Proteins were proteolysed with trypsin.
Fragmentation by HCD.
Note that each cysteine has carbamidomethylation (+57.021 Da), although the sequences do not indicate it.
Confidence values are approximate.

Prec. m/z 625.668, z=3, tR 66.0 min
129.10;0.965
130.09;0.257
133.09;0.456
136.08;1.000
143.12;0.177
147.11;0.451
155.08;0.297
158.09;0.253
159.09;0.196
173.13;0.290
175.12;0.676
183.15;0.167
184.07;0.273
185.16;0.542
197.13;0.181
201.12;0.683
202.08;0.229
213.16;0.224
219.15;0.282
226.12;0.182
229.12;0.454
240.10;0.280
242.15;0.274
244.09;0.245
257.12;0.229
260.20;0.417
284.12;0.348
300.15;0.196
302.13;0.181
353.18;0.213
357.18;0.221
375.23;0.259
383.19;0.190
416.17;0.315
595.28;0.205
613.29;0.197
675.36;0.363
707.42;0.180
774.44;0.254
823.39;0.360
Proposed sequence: QQLQDLDLFVNSVDLK
How sure: 45%
Also possible: QQLQDLDIFVNSVDIK [45%]
I/L variants: identical fragment masses.
Peak labels (top candidate): 129.10 (y1-H2O); 130.09 (y1-NH3); 147.11 (y1); 240.10 (b2-NH3); 257.12 (b2); 260.20 (y2); 284.12 (int. SVD-H2O); 302.13 (int. SVD); 353.18 (b3-NH3); 357.18 (int. LQD); 375.23 (y3); 416.17 (int. NSVD); 595.28 (b5-H2O); 613.29 (b5); 675.36 (y6); 774.44 (y7); 823.39 (b7-H2O)